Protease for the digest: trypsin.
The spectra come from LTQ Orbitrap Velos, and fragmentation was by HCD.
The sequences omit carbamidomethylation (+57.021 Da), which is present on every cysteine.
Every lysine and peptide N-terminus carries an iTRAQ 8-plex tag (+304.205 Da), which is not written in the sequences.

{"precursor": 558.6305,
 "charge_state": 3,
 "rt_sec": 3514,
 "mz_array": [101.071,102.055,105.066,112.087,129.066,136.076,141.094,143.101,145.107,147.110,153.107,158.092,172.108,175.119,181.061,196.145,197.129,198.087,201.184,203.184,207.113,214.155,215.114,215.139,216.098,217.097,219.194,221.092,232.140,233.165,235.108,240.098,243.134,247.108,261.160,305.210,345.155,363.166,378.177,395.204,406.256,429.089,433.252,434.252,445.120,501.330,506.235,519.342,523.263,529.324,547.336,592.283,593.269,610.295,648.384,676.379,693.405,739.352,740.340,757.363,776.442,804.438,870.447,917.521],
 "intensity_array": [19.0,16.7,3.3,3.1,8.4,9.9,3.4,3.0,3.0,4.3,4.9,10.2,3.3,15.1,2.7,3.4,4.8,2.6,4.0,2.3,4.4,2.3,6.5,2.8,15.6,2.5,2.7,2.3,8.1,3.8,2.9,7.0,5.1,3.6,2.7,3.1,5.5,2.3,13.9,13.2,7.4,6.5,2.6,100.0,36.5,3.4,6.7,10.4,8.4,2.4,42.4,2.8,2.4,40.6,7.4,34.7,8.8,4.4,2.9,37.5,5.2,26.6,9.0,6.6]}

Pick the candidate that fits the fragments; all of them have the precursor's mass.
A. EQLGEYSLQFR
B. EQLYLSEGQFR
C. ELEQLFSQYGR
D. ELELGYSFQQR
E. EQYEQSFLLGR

Option C. Number of matched b and y ions: 2 for A, 2 for B, 12 for C, 4 for D and 3 for E.

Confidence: 0.99
Fragment ions: 175.119 y1, 232.140 y2, 395.204 y3, 523.263 y4, 610.295 y5, 757.363 y6, 870.447 y7, 434.252 b1, 547.336 b2, 676.379 b3, 804.438 b4, 917.521 b5, 158.092 y1-NH3, 215.114 y2-NH3, 378.177 y3-NH3, 506.235 y4-NH3, 592.283 y5-H2O, 593.269 y5-NH3, 739.352 y6-H2O, 740.340 y6-NH3, 529.324 b2-H2O, 406.256 a1, 519.342 a2, 648.384 a3, 776.442 a4, 198.087 internal SQ-H2O, 207.113 internal FS-CO, 215.139 internal LE-CO, 216.098 internal SQ, 217.097 internal FS-H2O, 221.092 internal YG, 233.165 internal LF-CO, 235.108 internal FS, 243.134 internal LE, 261.160 internal LF, 345.155 internal FSQ-H2O, 363.166 internal FSQ, 101.071 immonium Q, 102.055 immonium E, 112.087 immonium R-NH3, 136.076 immonium Y, 305.210 tag ion